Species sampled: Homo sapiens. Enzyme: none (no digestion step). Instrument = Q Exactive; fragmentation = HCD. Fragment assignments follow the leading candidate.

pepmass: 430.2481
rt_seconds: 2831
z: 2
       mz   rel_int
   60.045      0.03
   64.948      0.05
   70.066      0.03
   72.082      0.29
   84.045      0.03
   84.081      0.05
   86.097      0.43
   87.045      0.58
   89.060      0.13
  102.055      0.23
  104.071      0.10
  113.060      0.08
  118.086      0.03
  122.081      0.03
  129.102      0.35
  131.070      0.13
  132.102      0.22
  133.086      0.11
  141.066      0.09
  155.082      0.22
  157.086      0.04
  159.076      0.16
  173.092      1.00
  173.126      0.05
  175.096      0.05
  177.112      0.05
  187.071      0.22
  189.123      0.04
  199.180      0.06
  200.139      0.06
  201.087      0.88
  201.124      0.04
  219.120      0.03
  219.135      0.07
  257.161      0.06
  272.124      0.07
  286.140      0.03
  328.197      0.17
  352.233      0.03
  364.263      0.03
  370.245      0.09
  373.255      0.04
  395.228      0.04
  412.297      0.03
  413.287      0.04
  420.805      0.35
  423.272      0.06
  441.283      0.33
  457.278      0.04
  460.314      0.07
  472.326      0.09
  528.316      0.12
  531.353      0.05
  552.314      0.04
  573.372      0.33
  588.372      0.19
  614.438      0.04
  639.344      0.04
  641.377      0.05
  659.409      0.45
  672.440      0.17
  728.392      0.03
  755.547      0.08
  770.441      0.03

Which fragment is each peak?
{"Imm-S": 60.05, "Imm-E-H2O": 84.05, "Imm-K-NH3": 84.08, "Imm-L/I": 86.10, "Imm-E": 102.06, "y1": 132.10, "a2": 173.09, "b2": 201.09, "y2-H2O": 201.12, "y2": 219.14, "internal GAK": 257.16, "b3": 272.12, "internal AGAK": 328.20, "internal GAKI": 370.25, "y4": 460.31, "y5": 531.35, "y6": 588.37, "y7": 659.41, "b8": 728.39, "y8-H2O": 770.44}

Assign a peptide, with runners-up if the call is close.
AEAGAKISI (99%)

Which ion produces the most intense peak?
mz=173.092; ion=a2; description=the first 2 residues (AE), charge 1+, minus CO

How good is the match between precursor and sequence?
Calculated m/z: 430.2478; error: +0.7 ppm.

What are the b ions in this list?
b2, b3 and b8.